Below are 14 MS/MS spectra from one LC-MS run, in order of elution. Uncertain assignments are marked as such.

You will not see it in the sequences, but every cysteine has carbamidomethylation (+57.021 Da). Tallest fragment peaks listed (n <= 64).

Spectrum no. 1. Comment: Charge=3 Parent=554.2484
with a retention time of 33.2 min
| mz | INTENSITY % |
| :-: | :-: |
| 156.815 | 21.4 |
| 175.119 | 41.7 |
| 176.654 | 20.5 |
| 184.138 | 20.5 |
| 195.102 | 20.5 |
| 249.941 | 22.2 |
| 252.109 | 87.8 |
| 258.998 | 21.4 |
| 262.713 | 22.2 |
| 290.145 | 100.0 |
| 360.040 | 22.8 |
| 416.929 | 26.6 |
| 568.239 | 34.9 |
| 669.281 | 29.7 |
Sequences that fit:
1. NHSNITTSHTYDDR | 0.90
Mods: none
Annotation: y2 (290.145), b2 (252.109), y1 (175.119), y4 (568.239), y5 (669.281)

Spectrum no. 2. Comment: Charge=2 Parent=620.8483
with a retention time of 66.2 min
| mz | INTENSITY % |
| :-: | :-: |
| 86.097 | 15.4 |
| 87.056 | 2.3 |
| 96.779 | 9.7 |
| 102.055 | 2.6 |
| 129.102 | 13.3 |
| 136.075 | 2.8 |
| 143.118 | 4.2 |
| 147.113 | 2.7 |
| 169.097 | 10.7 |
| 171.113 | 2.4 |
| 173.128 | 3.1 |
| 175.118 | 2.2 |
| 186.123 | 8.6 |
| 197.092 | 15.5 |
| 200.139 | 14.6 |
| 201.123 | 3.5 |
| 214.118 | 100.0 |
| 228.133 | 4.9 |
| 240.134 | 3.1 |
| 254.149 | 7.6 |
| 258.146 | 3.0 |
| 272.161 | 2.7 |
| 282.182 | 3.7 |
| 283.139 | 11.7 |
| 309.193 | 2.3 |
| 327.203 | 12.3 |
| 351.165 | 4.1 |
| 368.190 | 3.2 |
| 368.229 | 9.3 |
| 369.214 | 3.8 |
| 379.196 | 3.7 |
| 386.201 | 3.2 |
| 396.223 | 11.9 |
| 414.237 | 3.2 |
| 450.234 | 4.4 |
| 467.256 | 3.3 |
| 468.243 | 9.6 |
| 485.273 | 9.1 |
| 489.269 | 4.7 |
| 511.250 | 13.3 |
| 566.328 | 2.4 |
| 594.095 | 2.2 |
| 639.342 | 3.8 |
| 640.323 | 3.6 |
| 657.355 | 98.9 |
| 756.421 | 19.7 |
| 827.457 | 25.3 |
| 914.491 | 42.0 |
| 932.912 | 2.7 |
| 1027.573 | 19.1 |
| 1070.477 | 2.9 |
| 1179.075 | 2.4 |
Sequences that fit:
1. VNLSAVPANIDK | 0.99
Mods: none
Annotation: b2 (214.118), y6 (657.355), y9 (914.491), y8 (827.457), y7 (756.421), y10 (1027.573), b2-NH3 (197.092), L/I immonium (86.097), internal NL-CO (200.139), y1-H2O (129.102), internal PANID (511.250), b3 (327.203), b4-H2O (396.223), internal PAN (283.139), internal PA (169.097), b5-NH3 (468.243), b5 (485.273), a2 (186.123), internal LSA-H2O (254.149), internal NL (228.133), y4 (489.269), internal AV-CO (143.118), y6-H2O (639.342), y6-NH3 (640.323), internal LS (201.123), b5-H2O (467.256), internal NLSA (386.201), b4 (414.237), internal LS-CO (173.128), internal SAV-H2O (240.134), internal SAV (258.146), y1 (147.113), internal LSA (272.161), b6-H2O (566.328), internal AV (171.113), N immonium (87.056), b3-H2O (309.193)

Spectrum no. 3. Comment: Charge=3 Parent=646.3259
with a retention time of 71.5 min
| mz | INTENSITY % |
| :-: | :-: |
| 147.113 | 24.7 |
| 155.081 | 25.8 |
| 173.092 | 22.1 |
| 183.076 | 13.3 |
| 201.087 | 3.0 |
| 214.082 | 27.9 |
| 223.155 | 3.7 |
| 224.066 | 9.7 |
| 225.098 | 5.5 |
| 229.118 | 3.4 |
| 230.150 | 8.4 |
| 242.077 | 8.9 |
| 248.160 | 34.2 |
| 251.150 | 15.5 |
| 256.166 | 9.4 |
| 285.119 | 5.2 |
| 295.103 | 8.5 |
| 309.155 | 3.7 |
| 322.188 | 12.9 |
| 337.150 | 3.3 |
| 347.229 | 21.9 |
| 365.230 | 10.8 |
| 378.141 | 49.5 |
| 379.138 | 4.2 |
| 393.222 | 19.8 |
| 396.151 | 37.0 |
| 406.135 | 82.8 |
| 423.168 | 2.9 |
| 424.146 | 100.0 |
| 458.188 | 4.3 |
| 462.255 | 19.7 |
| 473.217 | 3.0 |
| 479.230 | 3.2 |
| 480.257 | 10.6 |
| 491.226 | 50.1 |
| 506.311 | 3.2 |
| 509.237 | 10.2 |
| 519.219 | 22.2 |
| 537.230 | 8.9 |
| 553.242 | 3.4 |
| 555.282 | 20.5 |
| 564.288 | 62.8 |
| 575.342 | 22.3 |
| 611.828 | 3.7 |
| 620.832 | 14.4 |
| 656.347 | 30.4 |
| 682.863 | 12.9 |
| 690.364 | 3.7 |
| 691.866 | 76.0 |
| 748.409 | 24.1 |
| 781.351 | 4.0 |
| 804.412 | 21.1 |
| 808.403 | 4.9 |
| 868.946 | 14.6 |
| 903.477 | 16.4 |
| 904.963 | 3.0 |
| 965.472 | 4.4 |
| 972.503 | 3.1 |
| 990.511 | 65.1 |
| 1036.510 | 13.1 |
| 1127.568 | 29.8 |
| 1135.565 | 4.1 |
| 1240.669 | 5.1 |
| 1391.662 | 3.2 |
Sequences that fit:
1. YEVYVVTTATNHPDSLK | 0.85
Mods: none
Annotation: y13 2+ (691.866), b10 (1127.568), y1 (147.113), y3 (347.229), y4 (462.255), y13-H2O 2+ (682.863), b4-H2O (537.230), y9-NH3 (965.472)

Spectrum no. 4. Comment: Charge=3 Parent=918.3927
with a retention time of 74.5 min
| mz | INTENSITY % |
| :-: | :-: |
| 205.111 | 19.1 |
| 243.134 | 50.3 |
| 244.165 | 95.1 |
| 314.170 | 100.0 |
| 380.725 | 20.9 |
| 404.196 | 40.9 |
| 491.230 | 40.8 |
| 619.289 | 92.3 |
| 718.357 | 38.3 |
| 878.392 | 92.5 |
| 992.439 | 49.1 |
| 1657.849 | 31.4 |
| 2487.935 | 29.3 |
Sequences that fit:
1. LEALMDEGGLADCGNSQNCVQSCPK | 0.90
Mods: only the fixed ones
Annotation: b3 (314.170), y2 (244.165), y7 (878.392), y5 (619.289), b2 (243.134), y8 (992.439), y3 (404.196), y4 (491.230), y6 (718.357)

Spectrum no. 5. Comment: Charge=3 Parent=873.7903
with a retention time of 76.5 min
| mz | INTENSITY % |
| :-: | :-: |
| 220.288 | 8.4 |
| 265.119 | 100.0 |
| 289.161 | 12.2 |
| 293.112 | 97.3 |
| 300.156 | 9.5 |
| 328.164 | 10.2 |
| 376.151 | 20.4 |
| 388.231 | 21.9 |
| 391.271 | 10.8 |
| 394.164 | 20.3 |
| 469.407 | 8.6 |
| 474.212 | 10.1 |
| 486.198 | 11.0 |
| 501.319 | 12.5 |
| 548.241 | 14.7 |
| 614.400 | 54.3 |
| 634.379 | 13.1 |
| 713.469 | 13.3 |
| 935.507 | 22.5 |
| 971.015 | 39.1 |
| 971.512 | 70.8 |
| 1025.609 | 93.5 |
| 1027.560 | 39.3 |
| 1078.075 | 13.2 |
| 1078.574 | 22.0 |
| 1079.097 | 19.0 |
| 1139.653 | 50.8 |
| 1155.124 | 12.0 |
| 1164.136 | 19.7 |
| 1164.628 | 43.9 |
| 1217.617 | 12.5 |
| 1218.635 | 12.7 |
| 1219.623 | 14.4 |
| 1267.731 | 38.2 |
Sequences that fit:
1. YETATLASNSQWKNPNTVILVNR | 0.99
Mods: none
Annotation: a2 (265.119), b2 (293.112), y9 (1025.609), y17 2+ M+1 (971.512), y5 (614.400), y10 (1139.653), y21 2+ M+1 (1164.628), y18 2+ (1027.560), y17 2+ (971.015), y11 (1267.731), y16 2+ (935.507), y19 2+ M+1 (1078.574), y3 (388.231), b3-H2O (376.151), b3 (394.164), y21 2+ (1164.136), b5-H2O (548.241), y22-H2O 2+ (1219.623), y6 (713.469), y19 2+ (1078.075), y11 2+ (634.379), y4 (501.319), y2 (289.161), y21-H2O 2+ (1155.124)

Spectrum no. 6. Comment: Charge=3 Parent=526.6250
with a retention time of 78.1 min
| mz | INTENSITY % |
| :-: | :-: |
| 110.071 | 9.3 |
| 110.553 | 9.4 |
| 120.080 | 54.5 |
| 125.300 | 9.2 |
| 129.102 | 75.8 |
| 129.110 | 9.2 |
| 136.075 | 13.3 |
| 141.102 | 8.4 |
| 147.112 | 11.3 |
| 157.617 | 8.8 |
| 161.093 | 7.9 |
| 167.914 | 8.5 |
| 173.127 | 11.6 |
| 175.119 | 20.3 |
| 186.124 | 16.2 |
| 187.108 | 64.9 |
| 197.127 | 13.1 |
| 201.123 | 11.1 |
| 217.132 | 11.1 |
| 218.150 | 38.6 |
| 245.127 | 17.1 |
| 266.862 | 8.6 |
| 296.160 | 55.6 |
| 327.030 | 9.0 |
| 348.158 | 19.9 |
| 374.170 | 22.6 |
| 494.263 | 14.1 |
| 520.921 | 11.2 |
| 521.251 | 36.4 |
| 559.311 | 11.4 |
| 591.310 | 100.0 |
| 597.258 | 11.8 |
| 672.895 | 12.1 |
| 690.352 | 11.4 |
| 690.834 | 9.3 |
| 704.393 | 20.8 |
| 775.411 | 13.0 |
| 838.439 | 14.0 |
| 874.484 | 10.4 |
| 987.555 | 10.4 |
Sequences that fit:
1. M(ox)SLIGKEVLPFEAK | 0.99
Mods: oxidation on M1
Annotation: y5 (591.310), y1-H2O (129.102), y5 2+ (296.160), F immonium (120.080), y2 (218.150), internal PFE (374.170), y6 (704.393), b3 (348.158), internal PF (245.127), internal GK (186.124), y4 (494.263), b7 (775.411), y10 2+ (559.311), y1 (147.112), internal PF-CO (217.132), y2-NH3 (201.123), b8 (874.484), b9 (987.555)

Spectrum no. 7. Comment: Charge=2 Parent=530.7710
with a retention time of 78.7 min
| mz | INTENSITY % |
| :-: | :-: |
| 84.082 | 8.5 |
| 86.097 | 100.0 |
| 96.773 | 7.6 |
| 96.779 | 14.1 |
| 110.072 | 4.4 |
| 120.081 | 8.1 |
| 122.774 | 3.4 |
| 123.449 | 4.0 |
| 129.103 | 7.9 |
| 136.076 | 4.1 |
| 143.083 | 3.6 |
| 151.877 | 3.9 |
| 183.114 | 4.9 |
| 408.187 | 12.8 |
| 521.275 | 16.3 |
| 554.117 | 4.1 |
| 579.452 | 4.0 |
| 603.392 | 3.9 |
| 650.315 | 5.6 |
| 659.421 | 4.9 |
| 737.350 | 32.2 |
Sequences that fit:
1. (pyro)-QVISELCTK | 0.99
Mods: cyclisation to pyroglutamate on the N-terminus
Annotation: L/I immonium (86.097), y6 (737.350), y4 (521.275), y3 (408.187), K-NH3 immonium (84.082), y1-H2O (129.103), y5 (650.315), a2 (183.114)

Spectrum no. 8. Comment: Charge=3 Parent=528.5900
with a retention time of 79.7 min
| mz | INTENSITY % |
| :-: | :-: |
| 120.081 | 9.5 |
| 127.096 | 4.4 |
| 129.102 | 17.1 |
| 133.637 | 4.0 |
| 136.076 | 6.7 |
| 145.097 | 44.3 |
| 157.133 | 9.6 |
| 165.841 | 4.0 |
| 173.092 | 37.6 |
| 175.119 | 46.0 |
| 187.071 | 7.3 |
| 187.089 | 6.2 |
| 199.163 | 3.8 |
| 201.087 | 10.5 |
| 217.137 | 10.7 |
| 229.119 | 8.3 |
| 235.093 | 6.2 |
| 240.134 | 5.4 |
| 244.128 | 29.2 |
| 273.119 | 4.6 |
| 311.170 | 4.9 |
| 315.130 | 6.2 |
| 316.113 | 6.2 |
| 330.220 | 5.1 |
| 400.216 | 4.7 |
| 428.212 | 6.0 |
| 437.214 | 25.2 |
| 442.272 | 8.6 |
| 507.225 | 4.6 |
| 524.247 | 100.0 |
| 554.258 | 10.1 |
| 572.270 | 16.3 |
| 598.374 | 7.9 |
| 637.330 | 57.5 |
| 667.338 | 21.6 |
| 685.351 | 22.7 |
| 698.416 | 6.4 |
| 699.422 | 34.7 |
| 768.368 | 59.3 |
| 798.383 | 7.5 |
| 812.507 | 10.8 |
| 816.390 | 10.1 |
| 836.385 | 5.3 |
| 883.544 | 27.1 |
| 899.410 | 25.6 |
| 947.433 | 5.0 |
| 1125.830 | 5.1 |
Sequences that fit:
1. EKGGEAIMMLSFDR | 0.99
Mods: none
Annotation: y4 (524.247), y6 (768.368), y5 (637.330), y1 (175.119), internal EA-CO (173.092), y7 (899.410), y3 (437.214), b7 (685.351), b7-H2O (667.338), b6 (572.270), internal EA (201.087), b8 (816.390), b6-H2O (554.258), F immonium (120.081), b8-H2O (798.383), internal GE (187.071), internal GGEA (315.130), b2-H2O (240.134), b9 (947.433), y4-NH3 (507.225), y2-NH3 (273.119)

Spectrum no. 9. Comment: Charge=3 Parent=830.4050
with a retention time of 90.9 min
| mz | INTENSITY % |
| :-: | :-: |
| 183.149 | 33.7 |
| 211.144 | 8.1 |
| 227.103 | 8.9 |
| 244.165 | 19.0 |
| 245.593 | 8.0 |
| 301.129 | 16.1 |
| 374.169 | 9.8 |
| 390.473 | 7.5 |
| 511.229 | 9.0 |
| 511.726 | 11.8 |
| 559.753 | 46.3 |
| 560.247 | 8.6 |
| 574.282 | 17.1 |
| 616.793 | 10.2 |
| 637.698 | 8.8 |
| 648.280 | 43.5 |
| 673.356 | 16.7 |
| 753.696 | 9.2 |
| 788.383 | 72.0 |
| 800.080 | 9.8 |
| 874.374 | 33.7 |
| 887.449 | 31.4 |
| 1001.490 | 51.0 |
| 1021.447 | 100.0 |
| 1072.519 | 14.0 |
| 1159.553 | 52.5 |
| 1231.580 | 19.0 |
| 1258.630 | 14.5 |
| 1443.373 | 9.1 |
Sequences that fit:
1. YHFEAPEFPIVSANVDVSNEPK | 0.99
Mods: none
Annotation: b8 (1021.447), y7 (788.383), y11 (1159.553), y9 (1001.490), b9 2+ (559.753), b5 (648.280), b7 (874.374), internal PI-CO (183.149), y8 (887.449), b10 (1231.580), y2 (244.165), y5 (574.282), y6 (673.356), b2 (301.129), y12 (1258.630), y10 (1072.519), internal PEF (374.169), b8 2+ (511.229), internal PE (227.103), internal PI (211.144)

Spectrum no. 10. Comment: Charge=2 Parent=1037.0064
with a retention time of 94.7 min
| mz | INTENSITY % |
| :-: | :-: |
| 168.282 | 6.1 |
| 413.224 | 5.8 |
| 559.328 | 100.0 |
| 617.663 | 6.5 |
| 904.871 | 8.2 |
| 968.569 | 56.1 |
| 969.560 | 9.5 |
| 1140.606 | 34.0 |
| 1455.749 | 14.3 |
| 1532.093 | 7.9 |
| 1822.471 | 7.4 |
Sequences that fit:
1. TAGDCLSDIGDPQAIPAMIK | 0.60
Annotation: y5 (559.328), y9 (968.569), y11 (1140.606), y14 (1455.749), internal IPAM (413.224)

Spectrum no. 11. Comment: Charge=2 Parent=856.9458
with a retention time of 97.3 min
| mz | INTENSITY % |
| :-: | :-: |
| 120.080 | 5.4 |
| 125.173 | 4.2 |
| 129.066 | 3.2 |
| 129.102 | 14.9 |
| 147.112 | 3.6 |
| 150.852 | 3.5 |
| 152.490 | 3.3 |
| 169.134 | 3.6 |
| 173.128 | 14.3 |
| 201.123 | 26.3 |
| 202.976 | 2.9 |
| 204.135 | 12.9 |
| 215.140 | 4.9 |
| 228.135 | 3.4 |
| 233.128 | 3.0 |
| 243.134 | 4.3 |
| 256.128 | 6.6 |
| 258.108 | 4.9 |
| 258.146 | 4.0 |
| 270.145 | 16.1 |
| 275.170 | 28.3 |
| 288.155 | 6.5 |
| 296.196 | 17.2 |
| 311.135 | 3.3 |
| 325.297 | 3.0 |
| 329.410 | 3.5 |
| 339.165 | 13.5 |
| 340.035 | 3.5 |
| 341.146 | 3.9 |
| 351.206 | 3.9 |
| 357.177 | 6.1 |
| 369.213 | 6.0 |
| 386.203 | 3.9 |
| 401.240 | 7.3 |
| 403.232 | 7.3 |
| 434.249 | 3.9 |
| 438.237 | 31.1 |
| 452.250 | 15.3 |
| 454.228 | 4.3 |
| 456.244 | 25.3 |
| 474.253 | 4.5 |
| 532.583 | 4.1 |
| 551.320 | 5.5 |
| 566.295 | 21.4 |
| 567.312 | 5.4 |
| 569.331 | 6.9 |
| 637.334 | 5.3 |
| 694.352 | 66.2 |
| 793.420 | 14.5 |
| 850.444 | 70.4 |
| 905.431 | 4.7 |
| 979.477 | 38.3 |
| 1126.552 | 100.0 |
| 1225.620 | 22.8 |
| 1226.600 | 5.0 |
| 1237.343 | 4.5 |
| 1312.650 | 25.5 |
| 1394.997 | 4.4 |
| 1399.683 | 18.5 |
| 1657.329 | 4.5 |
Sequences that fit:
1. ISLSSVFEGVGAYQAGK | 0.99
Mods: none
Annotation: y11 (1126.552), y9 (850.444), y7 (694.352), y10 (979.477), y3 (275.170), b2 (201.123), y13 (1312.650), y12 (1225.620), y5 (566.295), y14 (1399.683), b3-H2O (296.196), internal SLS-H2O (270.145), y1-H2O (129.102), y8 (793.420), a2 (173.128), y2 (204.135), y4 (403.232), b4 (401.240), b6-H2O (569.331), internal SLS (288.155), F immonium (120.080), y6 (637.334), y3-NH3 (258.146), y4-NH3 (386.203), y1 (147.112), internal VGA (228.135), internal GA (129.066)

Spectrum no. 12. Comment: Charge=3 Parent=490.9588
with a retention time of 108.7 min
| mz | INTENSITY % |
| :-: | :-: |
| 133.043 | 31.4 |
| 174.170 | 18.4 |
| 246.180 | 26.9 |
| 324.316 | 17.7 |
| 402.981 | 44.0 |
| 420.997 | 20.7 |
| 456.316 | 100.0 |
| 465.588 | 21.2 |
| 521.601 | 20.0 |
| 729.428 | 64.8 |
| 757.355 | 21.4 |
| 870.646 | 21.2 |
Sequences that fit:
1. LSVLSELCLPLVK | 0.90
Mods: only the fixed ones
Annotation: y4 (456.316), y6 (729.428), C(cam) immonium (133.043), y2 (246.180)

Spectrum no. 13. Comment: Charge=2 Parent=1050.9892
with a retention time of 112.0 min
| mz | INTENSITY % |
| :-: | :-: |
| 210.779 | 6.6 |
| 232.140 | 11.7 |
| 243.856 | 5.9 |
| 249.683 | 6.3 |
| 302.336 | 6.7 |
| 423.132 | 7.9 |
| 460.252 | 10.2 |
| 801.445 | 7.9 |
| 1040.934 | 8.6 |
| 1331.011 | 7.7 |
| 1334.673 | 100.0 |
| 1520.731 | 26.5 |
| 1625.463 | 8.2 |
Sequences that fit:
1. SSVCFDAPSWYELVVEGR | 0.90
Mods: only the fixed ones
Annotation: y11 (1334.673), y13 (1520.731), y2 (232.140), y4 (460.252), y7 (801.445), internal CFD (423.132)

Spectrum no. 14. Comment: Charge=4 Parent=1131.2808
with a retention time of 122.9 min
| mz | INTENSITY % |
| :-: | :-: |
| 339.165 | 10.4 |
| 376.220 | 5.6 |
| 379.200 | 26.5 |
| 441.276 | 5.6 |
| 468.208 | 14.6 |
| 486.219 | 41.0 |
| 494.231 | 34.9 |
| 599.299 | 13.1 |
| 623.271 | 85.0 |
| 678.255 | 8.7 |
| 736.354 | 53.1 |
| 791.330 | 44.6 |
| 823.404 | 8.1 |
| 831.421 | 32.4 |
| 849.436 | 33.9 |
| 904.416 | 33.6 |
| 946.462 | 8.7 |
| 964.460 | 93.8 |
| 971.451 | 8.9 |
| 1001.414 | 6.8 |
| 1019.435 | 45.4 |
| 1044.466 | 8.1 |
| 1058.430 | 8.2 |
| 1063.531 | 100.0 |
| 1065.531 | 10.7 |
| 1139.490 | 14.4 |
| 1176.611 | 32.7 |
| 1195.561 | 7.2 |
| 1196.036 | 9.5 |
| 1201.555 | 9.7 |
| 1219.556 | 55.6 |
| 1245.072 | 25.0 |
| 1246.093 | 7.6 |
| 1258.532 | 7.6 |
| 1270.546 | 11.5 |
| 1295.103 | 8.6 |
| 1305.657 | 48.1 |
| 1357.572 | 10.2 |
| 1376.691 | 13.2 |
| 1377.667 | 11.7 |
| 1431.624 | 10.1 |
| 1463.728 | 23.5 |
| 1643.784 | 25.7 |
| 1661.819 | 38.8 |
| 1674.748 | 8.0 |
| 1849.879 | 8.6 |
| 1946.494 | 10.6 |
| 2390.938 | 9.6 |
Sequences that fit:
1. YDHFDIIDISPMGCQTGYYLVVSGEPTSAEIVDLLEDTMK | 0.90
Mods: only the fixed ones
Annotation: y9 (1063.531), y8 (964.460), y5 (623.271), b10 (1219.556), y6 (736.354), y11 (1305.657), b8 (1019.435), b6 (791.330), internal PTSAE (486.219), y15 (1661.819), y4 (494.231), y7 (849.436), b7 (904.416), y10 (1176.611), y15 2+ (831.421), y3 (379.200), y30-NH3 2+ (1643.784), b21 2+ (1245.072), y13 (1463.728), y12 (1376.691), internal PTSAEI (599.299), b10-H2O (1201.555), b5 (678.255), y8-H2O (946.462), internal YLV (376.220)

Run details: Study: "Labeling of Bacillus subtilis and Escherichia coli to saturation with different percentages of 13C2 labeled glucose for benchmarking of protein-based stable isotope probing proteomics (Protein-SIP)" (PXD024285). Organisms in this study: Escherichia coli and Bacillus subtilis subsp. subtilis 6051-HGW. Benchmark for protein-based stable isotope probing: Escherichia coli and Bacillus subtilis pure cultures were grown to saturation labeling with glucose in which 0 to 10% was replaced by single-carbon labeled 13C2 glucose (eight levels, triplicate cultures). Proteomes were measured to test algorithms estimating 13C content of peptides. The digesting enzyme was trypsin. The fragmentation method was HCD, and the measurements were made on Q Exactive Plus.